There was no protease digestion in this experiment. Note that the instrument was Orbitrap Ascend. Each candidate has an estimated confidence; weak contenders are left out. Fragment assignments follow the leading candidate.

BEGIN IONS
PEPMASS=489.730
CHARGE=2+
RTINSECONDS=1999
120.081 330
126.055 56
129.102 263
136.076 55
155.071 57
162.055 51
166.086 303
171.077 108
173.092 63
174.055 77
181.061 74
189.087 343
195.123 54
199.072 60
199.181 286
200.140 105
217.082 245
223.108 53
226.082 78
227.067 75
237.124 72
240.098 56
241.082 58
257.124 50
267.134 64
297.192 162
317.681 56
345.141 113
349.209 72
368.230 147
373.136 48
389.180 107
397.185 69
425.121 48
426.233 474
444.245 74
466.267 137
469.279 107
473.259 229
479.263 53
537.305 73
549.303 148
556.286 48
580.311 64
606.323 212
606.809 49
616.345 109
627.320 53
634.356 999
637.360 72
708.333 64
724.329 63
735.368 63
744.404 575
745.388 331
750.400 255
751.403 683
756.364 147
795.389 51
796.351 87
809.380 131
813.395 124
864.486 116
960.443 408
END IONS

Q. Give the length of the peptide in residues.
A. 9 residues in total.

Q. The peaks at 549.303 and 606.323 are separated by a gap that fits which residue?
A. Gap: 57.020 | Match: glycine (G) | Residue mass: 57.021

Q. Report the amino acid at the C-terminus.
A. Phenylalanine (F)

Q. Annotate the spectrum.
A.
166.09: y(1)
237.12: y(2)
549.30: y(5)
606.32: y(6)
735.37: y(7)
373.14: b(3)
226.08: b(2)-H2O
227.07: b(2)-NH3
724.33: b(7)-H2O
796.35: b(8)-NH3
345.14: a(3)
120.08: immonium F

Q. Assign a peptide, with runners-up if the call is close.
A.
#1 QDEGPSKAF - 0.99